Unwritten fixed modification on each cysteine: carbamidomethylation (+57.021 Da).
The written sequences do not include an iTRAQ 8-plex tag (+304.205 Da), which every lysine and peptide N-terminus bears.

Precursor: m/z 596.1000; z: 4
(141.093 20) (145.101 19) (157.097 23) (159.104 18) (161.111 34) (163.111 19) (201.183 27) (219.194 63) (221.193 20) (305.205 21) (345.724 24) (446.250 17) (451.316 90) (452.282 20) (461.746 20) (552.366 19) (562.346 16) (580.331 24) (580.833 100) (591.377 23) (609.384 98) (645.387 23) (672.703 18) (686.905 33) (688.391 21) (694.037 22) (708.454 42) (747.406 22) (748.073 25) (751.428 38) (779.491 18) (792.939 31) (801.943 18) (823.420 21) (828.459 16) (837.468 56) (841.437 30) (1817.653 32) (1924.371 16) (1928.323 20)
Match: FAGSSSVKETAVGTK 0.99
Mods: only the fixed ones; Elemental formula: C84[13C]21H177N26[15N]3O32; Error: -0.9 ppm; Backbone bonds with an ion: 10 of 14; Residues the ladder does not order: A2-G3, V7-K8
Fragment matches: 157.097 = int VG, 345.724 = y4-H2O 2+, 451.316 = y1, 452.282 = b1, 552.366 = y2, 562.346 = int KE, 580.331 = b3, 591.377 = y3-H2O, 609.384 = y3, 686.905 = b8 2+, 708.454 = y4, 751.428 = b9 2+, 779.491 = y5, 792.939 = b10-H2O 2+, 801.943 = b10 2+, 823.420 = b6-H2O, 828.459 = b11-H2O 2+, 837.468 = b11 2+, 841.437 = b6

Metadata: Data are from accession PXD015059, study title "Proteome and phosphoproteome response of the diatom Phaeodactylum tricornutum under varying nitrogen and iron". Sample from Phaeodactylum tricornutum. The sample: material: cells; fraction: fraction 1. Instrument = LTQ Orbitrap Velos.